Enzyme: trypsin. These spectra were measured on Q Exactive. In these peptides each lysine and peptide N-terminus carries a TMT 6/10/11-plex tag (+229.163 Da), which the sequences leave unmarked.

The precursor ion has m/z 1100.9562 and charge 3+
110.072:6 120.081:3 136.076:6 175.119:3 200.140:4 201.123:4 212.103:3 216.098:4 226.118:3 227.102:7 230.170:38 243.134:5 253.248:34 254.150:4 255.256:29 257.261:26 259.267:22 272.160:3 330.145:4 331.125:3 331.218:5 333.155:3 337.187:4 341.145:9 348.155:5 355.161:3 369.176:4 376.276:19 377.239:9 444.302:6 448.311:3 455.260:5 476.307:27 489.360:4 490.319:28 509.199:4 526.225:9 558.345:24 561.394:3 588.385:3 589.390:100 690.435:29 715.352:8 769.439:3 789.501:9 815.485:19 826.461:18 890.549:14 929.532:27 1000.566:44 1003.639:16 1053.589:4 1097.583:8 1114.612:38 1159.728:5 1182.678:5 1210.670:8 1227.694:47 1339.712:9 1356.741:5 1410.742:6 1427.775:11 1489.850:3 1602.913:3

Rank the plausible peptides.
FVLPENANIEAISAISQDGVLTVTVNK
Estimated probability: 99%

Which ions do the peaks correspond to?
120.081 immonium F; 201.123 int(IS); 216.098 int(SQ); 227.102 int(PE); 230.170 cleaved tag; 243.134 int(IE); 254.150 int(AIS-H2O); 272.160 int(AIS); 331.125 int(SQD); 341.145 int(PEN); 376.276 y1; 377.239 b1; 448.311 a2; 476.307 b2; 490.319 y2; 526.225 int(PENAN); 561.394 a3; 589.390 b3; 690.435 y4; 789.501 y5; 815.485 b5; 890.549 y6; 929.532 b6; 1000.566 b7; 1003.639 y7; 1097.583 b8-NH3; 1114.612 b8; 1159.728 y9; 1210.670 b9-NH3; 1227.694 b9; 1339.712 b10-NH3; 1356.741 b10; 1410.742 b11-NH3; 1427.775 b11; 1489.850 y12; 1602.913 y13

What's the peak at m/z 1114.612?
The peak at m/z 1114.612 is assigned to b8, which represents the first 8 residues (FVLPENAN), charge 1+.

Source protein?
17.1 kDa class II heat shock protein (HSP17.7, P19242, Pisum sativum), residues 109 to 135; it is shared, with other genes numbering 1.